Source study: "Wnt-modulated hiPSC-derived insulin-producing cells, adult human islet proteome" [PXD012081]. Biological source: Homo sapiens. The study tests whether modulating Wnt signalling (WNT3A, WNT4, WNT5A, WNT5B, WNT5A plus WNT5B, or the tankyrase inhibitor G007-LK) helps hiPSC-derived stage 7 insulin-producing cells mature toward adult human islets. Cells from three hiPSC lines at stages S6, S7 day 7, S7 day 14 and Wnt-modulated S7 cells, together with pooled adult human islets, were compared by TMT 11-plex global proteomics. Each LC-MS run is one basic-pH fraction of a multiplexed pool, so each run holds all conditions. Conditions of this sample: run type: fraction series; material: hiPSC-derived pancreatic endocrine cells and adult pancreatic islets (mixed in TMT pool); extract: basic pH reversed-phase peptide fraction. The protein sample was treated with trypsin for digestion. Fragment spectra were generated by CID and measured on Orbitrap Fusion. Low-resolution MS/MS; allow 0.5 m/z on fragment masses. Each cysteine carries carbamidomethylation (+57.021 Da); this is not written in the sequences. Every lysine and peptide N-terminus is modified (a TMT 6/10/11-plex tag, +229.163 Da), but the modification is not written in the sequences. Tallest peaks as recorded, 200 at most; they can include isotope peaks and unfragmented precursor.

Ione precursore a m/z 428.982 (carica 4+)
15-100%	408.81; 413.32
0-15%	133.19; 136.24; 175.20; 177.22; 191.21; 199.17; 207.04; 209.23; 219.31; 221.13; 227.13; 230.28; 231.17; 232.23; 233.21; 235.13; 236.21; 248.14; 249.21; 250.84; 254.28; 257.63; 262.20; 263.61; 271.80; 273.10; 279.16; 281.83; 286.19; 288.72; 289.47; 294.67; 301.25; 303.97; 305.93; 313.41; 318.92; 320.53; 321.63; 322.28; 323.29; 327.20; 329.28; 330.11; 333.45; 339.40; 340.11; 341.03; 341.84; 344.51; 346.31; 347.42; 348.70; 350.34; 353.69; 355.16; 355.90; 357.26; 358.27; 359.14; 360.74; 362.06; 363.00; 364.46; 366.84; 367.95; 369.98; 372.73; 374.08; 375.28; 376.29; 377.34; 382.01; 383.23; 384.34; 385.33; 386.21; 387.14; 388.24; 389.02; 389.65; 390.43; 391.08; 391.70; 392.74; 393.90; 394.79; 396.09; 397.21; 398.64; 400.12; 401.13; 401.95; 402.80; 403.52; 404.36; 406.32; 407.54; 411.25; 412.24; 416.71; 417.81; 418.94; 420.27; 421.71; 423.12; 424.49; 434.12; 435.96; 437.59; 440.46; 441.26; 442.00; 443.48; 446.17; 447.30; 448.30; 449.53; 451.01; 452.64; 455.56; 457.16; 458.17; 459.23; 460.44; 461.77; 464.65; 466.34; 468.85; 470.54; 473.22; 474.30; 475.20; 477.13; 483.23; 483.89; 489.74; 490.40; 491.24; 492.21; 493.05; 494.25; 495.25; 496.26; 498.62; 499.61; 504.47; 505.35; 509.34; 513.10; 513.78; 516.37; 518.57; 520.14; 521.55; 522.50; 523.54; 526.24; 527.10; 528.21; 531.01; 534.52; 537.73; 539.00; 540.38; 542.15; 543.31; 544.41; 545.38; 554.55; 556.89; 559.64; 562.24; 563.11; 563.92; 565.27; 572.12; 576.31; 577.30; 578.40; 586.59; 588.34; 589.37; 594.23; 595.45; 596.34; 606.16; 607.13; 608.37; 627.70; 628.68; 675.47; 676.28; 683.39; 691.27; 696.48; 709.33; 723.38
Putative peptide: FKM[+15.9949]PEM[+15.9949]HFR, 0.90
PTMs: oxidation on M3 and oxidation on M6
Monoisotopic mass: 1711.8944 Da
Protein match: Neuroblast differentiation-associated protein AHNAK (AHNAK, Q09666)
Taxon: Homo sapiens
Residues the ladder does not order: F1-E5, M6-R9
Annotation: 554.55 [b5(2+)]